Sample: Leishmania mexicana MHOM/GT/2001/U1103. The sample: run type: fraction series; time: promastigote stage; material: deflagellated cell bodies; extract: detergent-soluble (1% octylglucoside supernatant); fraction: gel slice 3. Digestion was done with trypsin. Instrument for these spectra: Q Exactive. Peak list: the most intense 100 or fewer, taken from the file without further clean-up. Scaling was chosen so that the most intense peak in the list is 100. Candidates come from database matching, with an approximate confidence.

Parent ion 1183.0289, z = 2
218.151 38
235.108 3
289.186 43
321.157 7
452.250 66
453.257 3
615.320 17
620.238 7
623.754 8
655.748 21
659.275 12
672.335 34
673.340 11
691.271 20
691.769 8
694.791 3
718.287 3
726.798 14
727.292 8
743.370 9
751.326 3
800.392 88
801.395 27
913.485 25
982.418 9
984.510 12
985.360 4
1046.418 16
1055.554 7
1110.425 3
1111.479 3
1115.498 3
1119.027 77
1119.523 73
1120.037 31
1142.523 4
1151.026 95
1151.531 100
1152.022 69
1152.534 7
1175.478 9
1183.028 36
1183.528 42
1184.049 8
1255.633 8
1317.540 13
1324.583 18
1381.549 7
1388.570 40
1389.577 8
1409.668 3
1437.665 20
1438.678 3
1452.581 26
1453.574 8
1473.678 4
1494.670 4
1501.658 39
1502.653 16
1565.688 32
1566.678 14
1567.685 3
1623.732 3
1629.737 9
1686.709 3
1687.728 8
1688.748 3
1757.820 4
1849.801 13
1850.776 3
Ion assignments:
| m/z | ion |
|---|---|
| 218.151 | y2 |
| 235.108 | int. YA |
| 289.186 | y3 |
| 452.250 | y4 |
| 453.257 | y4 iso1 |
| 615.320 | y5 |
| 655.748 | b11 2+ |
| 672.335 | y6 |
| 673.340 | y6 iso1 |
| 691.271 | b12 2+ |
| 691.769 | b12 2+ iso1 |
| 718.287 | b13-NH3 2+ |
| 726.798 | b13 2+ |
| 743.370 | y7 |
| 800.392 | y8 |
| 801.395 | y8 iso1 |
| 913.485 | y9 |
| 984.510 | y10 |
| 1046.418 | b9-CH4SO |
| 1055.554 | y11 |
| 1110.425 | b9 |
| 1151.026 | precursor-CH4SO 2+ |
| 1151.531 | precursor-CH4SO 2+ iso1 |
| 1183.028 | precursor 2+ |
| 1183.528 | precursor 2+ iso1 |
| 1255.633 | y13 |
| 1317.540 | b12-CH4SO |
| 1381.549 | b12 |
| 1388.570 | b13-CH4SO |
| 1389.577 | b13-CH4SO iso1 |
| 1452.581 | b13 |
| 1453.574 | b13 iso1 |
| 1501.658 | b14-CH4SO |
| 1502.653 | b14-CH4SO iso1 |
| 1565.688 | b14 |
| 1566.678 | b14 iso1 |
| 1567.685 | b14 iso2 |
| 1849.801 | b18-CH4SO |
First choice: DVDRTM[+15.9949]NM[+15.9949]DEAAAIGAGYYAAK
Match confidence: 0.99
Runners-up: nothing close
Modified residues: oxidation on M6 and oxidation on M8
Calculated mass: 2364.0362 Da
Intensity explained: 69%
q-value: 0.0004
From protein: Uncharacterized protein (LMXM_34_4710, E9B700)
Residues: 398-419
Protein's organism: Leishmania mexicana
Neutral mass: 2364.043 Da
Residues whose order the peaks leave open: D1-D9, E10-A11, A21-K22